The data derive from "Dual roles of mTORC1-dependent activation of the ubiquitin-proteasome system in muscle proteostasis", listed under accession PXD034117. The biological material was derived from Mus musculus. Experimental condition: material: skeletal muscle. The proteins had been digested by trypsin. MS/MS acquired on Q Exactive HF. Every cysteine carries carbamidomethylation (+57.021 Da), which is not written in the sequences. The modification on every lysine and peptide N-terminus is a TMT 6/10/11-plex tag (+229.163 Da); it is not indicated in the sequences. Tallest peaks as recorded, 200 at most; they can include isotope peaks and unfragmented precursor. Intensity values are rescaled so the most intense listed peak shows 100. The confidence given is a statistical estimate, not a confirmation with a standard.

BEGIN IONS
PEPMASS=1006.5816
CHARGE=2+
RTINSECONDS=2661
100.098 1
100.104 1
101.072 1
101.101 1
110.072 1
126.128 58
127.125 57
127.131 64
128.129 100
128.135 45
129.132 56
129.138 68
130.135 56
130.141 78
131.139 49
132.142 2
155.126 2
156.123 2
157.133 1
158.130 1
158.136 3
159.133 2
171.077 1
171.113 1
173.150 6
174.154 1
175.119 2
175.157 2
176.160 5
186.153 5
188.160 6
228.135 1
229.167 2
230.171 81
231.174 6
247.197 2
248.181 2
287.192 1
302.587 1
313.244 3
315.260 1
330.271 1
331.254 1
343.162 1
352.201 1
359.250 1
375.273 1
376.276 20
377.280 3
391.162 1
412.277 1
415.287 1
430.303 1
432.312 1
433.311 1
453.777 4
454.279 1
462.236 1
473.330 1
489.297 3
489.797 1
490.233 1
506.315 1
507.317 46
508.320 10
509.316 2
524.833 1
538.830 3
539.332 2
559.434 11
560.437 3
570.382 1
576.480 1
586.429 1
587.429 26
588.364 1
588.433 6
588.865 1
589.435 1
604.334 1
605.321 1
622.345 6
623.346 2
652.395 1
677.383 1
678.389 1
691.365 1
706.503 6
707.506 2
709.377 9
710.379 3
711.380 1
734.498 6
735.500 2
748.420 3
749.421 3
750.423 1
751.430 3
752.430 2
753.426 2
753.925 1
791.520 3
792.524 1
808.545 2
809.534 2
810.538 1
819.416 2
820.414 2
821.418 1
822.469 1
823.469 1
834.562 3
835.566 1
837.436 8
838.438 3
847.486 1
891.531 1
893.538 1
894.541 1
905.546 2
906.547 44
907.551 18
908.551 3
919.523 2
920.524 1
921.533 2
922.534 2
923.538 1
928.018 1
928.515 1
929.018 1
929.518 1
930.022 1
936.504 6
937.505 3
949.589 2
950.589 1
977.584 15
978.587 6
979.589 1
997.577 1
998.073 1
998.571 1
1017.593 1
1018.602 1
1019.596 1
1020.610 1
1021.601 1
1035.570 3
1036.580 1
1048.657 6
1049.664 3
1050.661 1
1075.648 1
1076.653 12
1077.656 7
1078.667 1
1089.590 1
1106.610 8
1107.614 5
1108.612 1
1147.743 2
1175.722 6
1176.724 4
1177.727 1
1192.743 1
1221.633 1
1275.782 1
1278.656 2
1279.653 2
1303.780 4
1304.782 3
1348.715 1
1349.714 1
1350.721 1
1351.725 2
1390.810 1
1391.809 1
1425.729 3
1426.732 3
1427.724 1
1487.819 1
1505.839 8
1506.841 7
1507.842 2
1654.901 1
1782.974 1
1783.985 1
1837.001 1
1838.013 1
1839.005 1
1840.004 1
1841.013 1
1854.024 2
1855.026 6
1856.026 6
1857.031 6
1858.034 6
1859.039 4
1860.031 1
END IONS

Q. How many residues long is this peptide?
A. Residues: 12.

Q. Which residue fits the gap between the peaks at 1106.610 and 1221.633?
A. Difference 115.023, in line with aspartate (D) (residue mass 115.027).

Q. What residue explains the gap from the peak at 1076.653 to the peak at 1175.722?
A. Between the peaks lies a gap of 99.069, matching valine (V), for which the residue mass is 99.068.

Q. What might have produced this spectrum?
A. KFGDAVVQSDMK, probability 99%

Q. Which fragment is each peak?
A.
101.072  Q immonium
126.128  reporter
127.125  reporter
127.131  reporter
128.129  reporter
128.135  reporter
129.132  reporter
129.138  reporter
130.135  reporter
130.141  reporter
131.139  reporter
132.142  reporter isotope
171.113  internal AV
228.135  internal VQ
230.171  tag ion
231.174  tag ion isotope
343.162  internal GDAV
359.250  y1-NH3
376.276  y1
377.280  y1 isotope
391.162  internal FGDA
507.317  y2
508.320  y2 isotope
538.830  b6^2
539.332  b6^2 isotope
559.434  a1
560.437  a1 isotope
587.429  b1
588.364  b7^2
588.433  b1 isotope
588.865  b7^2 isotope
589.435  b1 2nd isotope
604.334  y3-H2O
605.321  y3-NH3
622.345  y3
623.346  y3 isotope
652.395  b8^2
691.365  y4-H2O
706.503  a2
707.506  a2 isotope
709.377  y4
710.379  y4 isotope
711.380  y4 2nd isotope
734.498  b2
735.500  b2 isotope
753.426  b10^2
753.925  b10^2 isotope
791.520  b3
792.524  b3 isotope
820.414  y5-NH3
821.418  y5-NH3 isotope
837.436  y5
838.438  y5 isotope
906.547  b4
907.551  b4 isotope
908.551  b4 2nd isotope
936.504  y6
937.505  y6 isotope
949.589  a5
950.589  a5 isotope
977.584  b5
978.587  b5 isotope
979.589  b5 2nd isotope
997.577  parent-H2O^2
998.073  parent-NH3^2
998.571  parent-NH3^2 isotope
1035.570  y7
1036.580  y7 isotope
1048.657  a6
1049.664  a6 isotope
1050.661  a6 2nd isotope
1076.653  b6
1077.656  b6 isotope
1078.667  b6 2nd isotope
1089.590  y8-NH3
1106.610  y8
1107.614  y8 isotope
1108.612  y8 2nd isotope
1175.722  b7
1176.724  b7 isotope
1177.727  b7 2nd isotope
1221.633  y9
1275.782  a8
1278.656  y10
1279.653  y10 isotope
1303.780  b8
1304.782  b8 isotope
1390.810  b9
1391.809  b9 isotope
1425.729  y11
1426.732  y11 isotope
1427.724  y11 2nd isotope
1487.819  b10-H2O
1505.839  b10
1506.841  b10 isotope
1507.842  b10 2nd isotope

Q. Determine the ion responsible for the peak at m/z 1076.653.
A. m/z 1076.653, ion b6, the first 6 residues (KFGDAV), charge 1+.

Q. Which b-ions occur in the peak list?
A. b1, b2, b3, b4, b5, b6, b7, b8, b9 and b10.

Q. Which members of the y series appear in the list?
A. y1, y2, y3, y4, y5, y6, y7, y8, y9, y10 and y11.